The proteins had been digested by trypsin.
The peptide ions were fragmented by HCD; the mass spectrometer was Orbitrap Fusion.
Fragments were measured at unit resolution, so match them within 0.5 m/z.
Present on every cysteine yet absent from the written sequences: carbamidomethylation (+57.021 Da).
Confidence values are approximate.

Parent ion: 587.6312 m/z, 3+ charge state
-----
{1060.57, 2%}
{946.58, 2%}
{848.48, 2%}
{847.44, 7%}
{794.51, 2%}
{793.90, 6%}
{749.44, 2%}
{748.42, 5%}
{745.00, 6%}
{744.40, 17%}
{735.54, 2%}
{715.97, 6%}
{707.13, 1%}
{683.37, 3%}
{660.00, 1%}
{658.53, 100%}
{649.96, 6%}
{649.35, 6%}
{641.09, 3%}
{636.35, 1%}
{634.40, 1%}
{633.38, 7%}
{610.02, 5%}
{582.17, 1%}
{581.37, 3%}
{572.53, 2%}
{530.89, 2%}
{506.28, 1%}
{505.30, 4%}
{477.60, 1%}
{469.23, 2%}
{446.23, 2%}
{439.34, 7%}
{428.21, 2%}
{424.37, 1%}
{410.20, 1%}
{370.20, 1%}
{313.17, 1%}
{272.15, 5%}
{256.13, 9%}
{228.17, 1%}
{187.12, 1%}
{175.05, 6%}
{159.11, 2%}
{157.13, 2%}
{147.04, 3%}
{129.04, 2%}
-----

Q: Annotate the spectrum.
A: 147.04: a_2, 256.13: b_3-18, 446.23: b_5, 505.30: y_5, 506.28: y_5 iso1, 530.89: y_10^2, 581.37: y_11^2, 610.02: y_12^2, 633.38: y_6, 634.40: y_6 iso1, 658.53: y_13^2, 683.37: b_8-18, 715.97: y_14^2, 744.40: y_15^2, 748.42: y_7, 749.44: y_7 iso1, 847.44: y_8, 848.48: y_8 iso1, 946.58: y_9, 1060.57: y_10

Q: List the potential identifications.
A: SSVGDPGTNVVDKGATTR
P(correct): 99%
Could also be: none close

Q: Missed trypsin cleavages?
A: Missed after K13; count 1.

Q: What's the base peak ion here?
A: The identity of the m/z 658.53 peak is y_13^2: the last 13 residues (PGTNVVDKGATTR), charge 2+.

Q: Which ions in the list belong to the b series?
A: b5.

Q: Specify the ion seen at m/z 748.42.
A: The ion observed at m/z 748.42 is y_7. It represents the last 7 residues (DKGATTR), charge 1+.